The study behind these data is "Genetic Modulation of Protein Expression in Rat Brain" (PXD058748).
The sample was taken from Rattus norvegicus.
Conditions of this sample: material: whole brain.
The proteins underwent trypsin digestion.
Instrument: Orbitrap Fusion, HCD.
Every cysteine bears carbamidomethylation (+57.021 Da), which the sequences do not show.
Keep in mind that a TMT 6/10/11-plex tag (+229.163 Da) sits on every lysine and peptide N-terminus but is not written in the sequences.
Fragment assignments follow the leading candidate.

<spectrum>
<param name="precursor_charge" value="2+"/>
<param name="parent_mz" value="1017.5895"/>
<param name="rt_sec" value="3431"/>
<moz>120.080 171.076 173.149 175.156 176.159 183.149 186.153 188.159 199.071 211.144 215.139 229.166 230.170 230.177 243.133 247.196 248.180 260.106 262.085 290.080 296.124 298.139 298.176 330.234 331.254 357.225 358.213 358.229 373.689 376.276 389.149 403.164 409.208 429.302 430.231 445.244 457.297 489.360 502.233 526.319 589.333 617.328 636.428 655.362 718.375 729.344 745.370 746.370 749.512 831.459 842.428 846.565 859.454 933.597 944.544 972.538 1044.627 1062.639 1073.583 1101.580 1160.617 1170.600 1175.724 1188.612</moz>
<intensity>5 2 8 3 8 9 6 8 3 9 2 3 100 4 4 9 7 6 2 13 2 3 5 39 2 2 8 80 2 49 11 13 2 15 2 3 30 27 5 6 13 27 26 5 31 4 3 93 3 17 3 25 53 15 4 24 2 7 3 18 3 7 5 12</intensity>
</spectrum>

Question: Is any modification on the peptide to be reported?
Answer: Nope.

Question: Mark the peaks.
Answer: y1 +K at 376.28 | y2 +L at 489.36 | y3 +F at 636.43 | y4 +L at 749.51 | y5 +P at 846.57 | y6 +S at 933.60 | y7 +E at 1062.64 | y8 +I at 1175.72 | b1 +Q at 358.23 | b2 +V at 457.30 | b3 +C at 617.33 | b4 +E at 746.37 | b5 +I at 859.45 | b6 +I at 972.54 | b7 +E at 1101.58 | b8 +S at 1188.61 | y7-H2O at 1044.63 | b4-NH3 at 729.34 | b5-NH3 at 842.43 | b8-H2O at 1170.60 | a1 at 330.23 | a2 at 429.30 | a3 at 589.33 | a4 at 718.38 | a5 at 831.46 | a6 at 944.54 | a7 at 1073.58 | a8 at 1160.62 | internal-PL-CO at 183.15 | internal-PL at 211.14 | internal-EI-CO at 215.14 | internal-EI at 243.13 | internal-VC at 260.11 | internal-CE-CO at 262.09 | internal-CE at 290.08 | internal-SPL at 298.18 | internal-PLF at 358.21 | internal-VCE at 389.15 | internal-CEI at 403.16 | internal-SPLF at 445.24 | internal-VCEI at 502.23 | immonium F at 120.08 | cleaved tag at 230.17

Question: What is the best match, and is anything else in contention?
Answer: QVCEIIESPLFLK [high]

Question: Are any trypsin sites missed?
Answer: None were missed.